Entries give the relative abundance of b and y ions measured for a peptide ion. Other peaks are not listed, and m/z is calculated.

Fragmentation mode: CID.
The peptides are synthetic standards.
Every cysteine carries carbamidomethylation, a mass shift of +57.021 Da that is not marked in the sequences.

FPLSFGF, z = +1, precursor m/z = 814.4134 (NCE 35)
245.128  11 "b(2)"; 358.213  52 "b(3)"; 370.176  12 "y(3)"; 445.245  77 "b(4)";
457.208  19 "y(4)"; 570.292  10 "y(5)"; 592.313  85 "b(5)"; 649.334  100 "b(6)";
667.345  80 "y(6)"

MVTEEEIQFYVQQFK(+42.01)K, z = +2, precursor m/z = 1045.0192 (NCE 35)
317.218  14 "y(2)"; 461.206  1 "b(4)"; 464.287  26 "y(3)"; 590.249  10 "b(5)";
592.345  39 "y(4)"; 719.292  26 "b(6)"; 720.404  83 "y(5)"; 814.920  2 "y(12)++";
819.472  85 "y(6)"; 832.376  50 "b(7)"; 879.441  8 "y(13)++"; 929.965  14 "y(14)++";
960.434  42 "b(8)"; 971.966  11 "b(15)++"; 979.499  13 "y(15)++"; 982.536  85 "y(7)";
1107.503  63 "b(9)"; 1129.604  100 "y(8)"; 1257.663  97 "y(9)"; 1270.566  62 "b(10)";
1369.634  73 "b(11)"; 1370.747  55 "y(10)"; 1497.693  32 "b(12)"; 1499.789  19 "y(11)";
1625.752  21 "b(13)"; 1628.832  9 "y(12)"; 1757.875  1 "y(13)"; 1772.820  20 "b(14)";
1942.926  25 "b(15)"

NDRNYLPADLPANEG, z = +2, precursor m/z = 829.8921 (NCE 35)
319.125  2 "y(3)"; 487.215  36 "y(5)"; 500.221  1 "b(4)"; 600.299  12 "y(6)";
635.315  2 "b(11)++"; 663.284  9 "b(5)"; 715.326  3 "y(7)"; 727.855  5 "b(13)++";
772.871  1 "y(14)++"; 776.369  100 "b(6)"; 786.363  3 "y(8)"; 792.376  26 "b(14)++";
873.421  2 "b(7)"; 883.416  78 "y(9)"; 944.458  7 "b(8)"; 996.500  8 "y(10)";
1059.485  14 "b(9)"; 1172.569  63 "b(10)"; 1340.659  3 "b(12)"

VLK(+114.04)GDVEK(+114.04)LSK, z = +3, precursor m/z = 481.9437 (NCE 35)
147.113  3 "y(1)"; 213.160  12 "b(2)"; 234.145  13 "y(2)"; 295.187  4 "y(4)++";
314.177  2 "b(5)++"; 347.229  13 "y(3)"; 359.708  2 "y(5)++"; 363.711  5 "b(6)++";
409.243  35 "y(6)++"; 428.232  3 "b(7)++"; 455.298  14 "b(3)"; 466.756  4 "y(7)++";
495.267  9 "y(8)++"; 512.319  1 "b(4)"; 549.301  13 "b(8)++"; 589.367  22 "y(4)";
605.843  19 "b(9)++"; 616.336  100 "y(9)++"; 627.346  22 "b(5)"; 649.359  16 "b(10)++";
672.878  18 "y(10)++"; 718.409  12 "y(5)"; 726.414  8 "b(6)"; 817.478  3 "y(6)";
855.457  3 "b(7)"